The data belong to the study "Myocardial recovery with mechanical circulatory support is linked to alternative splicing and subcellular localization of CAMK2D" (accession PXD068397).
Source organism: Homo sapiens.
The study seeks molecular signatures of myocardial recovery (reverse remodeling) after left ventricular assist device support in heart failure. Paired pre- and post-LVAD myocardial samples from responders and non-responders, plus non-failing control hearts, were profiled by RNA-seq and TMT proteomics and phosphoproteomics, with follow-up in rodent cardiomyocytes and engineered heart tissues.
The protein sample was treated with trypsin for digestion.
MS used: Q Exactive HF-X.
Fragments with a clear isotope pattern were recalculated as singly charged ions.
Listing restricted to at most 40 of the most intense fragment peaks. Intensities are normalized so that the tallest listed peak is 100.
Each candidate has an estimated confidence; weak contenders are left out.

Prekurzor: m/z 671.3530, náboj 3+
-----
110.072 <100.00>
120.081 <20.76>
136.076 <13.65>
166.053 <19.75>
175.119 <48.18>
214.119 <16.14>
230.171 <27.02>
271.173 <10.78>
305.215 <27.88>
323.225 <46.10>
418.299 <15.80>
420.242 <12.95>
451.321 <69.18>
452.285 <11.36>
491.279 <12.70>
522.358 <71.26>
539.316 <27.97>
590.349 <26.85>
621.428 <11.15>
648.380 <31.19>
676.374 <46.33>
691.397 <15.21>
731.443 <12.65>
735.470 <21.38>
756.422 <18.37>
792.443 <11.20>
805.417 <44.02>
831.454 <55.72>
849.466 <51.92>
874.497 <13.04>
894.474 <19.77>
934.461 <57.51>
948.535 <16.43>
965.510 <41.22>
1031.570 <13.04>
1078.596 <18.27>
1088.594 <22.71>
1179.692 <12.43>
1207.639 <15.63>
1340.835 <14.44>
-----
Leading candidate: (+304.21)-FSHEEIAM(+31.99)ATVTALR [0.90]
Molecular formula: C81[13C]7H143N21[15N]2O28S | Share of listed intensity explained: 46% | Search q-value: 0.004 | Species: Homo sapiens | Observed mass: 2011.037 Da
Fragment matches:
  175.119 y1 +R
  731.443 y7
  894.474 y8 +M(+31.99)
  965.510 y9 +A
  1078.596 y10 +I
  1207.639 y11 +E
  452.285 b1 +(+304.21)-F
  539.316 b2 +S
  676.374 b3 +H
  805.417 b4 +E
  934.461 b5 +E
  648.380 a3
  110.072 imm(H)
  120.081 imm(F)
  305.215 whole tag